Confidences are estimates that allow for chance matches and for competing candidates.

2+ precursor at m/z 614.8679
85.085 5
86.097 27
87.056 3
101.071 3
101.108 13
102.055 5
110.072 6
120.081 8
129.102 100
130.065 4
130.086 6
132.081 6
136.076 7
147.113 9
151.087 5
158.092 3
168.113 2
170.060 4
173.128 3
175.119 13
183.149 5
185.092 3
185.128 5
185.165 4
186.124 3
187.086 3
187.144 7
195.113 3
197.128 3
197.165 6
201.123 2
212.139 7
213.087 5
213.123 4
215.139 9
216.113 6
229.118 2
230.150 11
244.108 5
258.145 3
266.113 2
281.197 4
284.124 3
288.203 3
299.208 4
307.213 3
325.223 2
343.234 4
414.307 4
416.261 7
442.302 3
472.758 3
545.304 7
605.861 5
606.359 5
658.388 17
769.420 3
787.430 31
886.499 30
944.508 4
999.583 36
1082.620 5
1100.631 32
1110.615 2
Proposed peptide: KTLVELEQLR [firm]
Calculated mass: 1227.7187 Da
Cleavages seen: 9 of 9
Protein: Serine--tRNA ligase (serS, A3DI04)
Taxon: Acetivibrio thermocellus
Observed mass: 1227.721 Da
Residues whose order the peaks leave open: none
Fragment ions:
175.12	y1
288.20	y2
416.26	y3
545.30	y4
658.39	y5
787.43	y6
886.50	y7
999.58	y8
1100.63	y9
230.15	b2
343.23	b3
442.30	b4
158.09	y1-17
769.42	y6-18
1082.62	y9-18
212.14	b2-18
213.12	b2-17
325.22	b3-18
101.11	a1
414.31	a4
605.86	precursor-18^2
606.36	precursor-17^2
187.14	internal-TL-28
197.13	internal-TL-18
201.12	internal-VE-28
215.14	internal-TL
229.12	internal-VE
86.10	Imm-L/I
101.07	Imm-Q
102.06	Imm-E

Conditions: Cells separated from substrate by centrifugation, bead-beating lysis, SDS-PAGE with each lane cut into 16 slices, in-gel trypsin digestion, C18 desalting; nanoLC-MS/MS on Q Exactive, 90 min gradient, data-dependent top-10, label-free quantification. Sample conditions: organism: SEM1b microbial consortium (Ruminiclostridium thermocellum, Coprothermobacter proteolyticus, Methanothermobacter thermautotrophicus and others); material: cells from culture; medium: spruce cellulose medium; time: 23 h. The digesting enzyme was trypsin. MS/MS on Q Exactive, fragmentation by HCD.